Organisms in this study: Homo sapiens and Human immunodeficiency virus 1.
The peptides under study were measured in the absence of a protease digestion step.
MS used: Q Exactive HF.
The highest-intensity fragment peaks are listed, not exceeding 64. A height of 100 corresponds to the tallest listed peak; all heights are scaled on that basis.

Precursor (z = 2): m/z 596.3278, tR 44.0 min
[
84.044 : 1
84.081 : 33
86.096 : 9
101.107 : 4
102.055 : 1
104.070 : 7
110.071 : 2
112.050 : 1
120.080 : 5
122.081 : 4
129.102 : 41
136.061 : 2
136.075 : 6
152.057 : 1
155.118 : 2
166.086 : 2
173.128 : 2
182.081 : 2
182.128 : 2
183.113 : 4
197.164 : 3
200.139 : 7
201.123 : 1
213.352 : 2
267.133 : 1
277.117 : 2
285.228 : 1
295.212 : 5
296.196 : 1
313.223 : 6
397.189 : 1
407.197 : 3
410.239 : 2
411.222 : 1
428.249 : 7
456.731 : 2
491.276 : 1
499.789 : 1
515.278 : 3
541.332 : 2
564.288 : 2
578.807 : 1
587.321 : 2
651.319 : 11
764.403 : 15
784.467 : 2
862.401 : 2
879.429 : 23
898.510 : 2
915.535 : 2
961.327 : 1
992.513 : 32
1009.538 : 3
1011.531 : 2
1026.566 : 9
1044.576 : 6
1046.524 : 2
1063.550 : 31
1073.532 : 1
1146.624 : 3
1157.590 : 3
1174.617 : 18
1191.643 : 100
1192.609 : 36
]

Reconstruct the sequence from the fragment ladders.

Precursor m/z 596.3278, charge 2+, neutral mass 1190.641 Da.

y fragments, read from the C-terminus, starting with one water and one proton (19.018):
y1 166.086: +147.068 = F
y ion 564.288: +398.202 = unidentified residues
y ion 651.319: +87.031 = S
y ion 764.403: +113.084 = L/I
y ion 879.429: +115.026 = D
y ion 992.513: +113.084 = L/I
y ion 1063.550: +71.037 = A
What is left from the last y ion to MH+: 128.10 = K

Series: b; read from: N-terminus; start: a proton (1.007):
b2 200.139: +199.132 = possibly A + K (order not shown)
b3 313.223: +113.084 = L/I
b4 428.249: +115.026 = D
b5 541.332: +113.083 = L/I
b7 784.467: +243.135 = possibly D + K, or R + S (order not shown)
b8 898.510: +114.043 = N
b9 1026.566: +128.056 = Q
Delta (MH+ - H2O - last b): 147.07 = F

Between the cleavages of b 784.467 and y 564.288, by the precursor mass: 156.10 = R

The spectrum matches KAIDLSRNQF, whose calculated mass is 1190.641 Da. Caveat: nothing in these steps tells L from I.

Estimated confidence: 99%
Fragment assignments: imm. Q-NH3 at 84.044 | imm. K-NH3 at 84.081 | imm. L/I at 86.096 | a1 at 101.107 | imm. F at 120.080 | y1 at 166.086 | b2-H2O at 182.128 | b2-NH3 at 183.113 | b2 at 200.139 | y2-NH3 at 277.117 | a3 at 285.228 | b3-H2O at 295.212 | b3-NH3 at 296.196 | b3 at 313.223 | b4-H2O at 410.239 | b4-NH3 at 411.222 | b4 at 428.249 | b5 at 541.332 | y4 at 564.288 | p-H2O^2 at 587.321 | y5 at 651.319 | y6 at 764.403 | b7 at 784.467 | y7-NH3 at 862.401 | y7 at 879.429 | b8 at 898.510 | y8 at 992.513 | b9-NH3 at 1009.538 | b9 at 1026.566 | y9-NH3 at 1046.524 | y9 at 1063.550 | p at 1191.643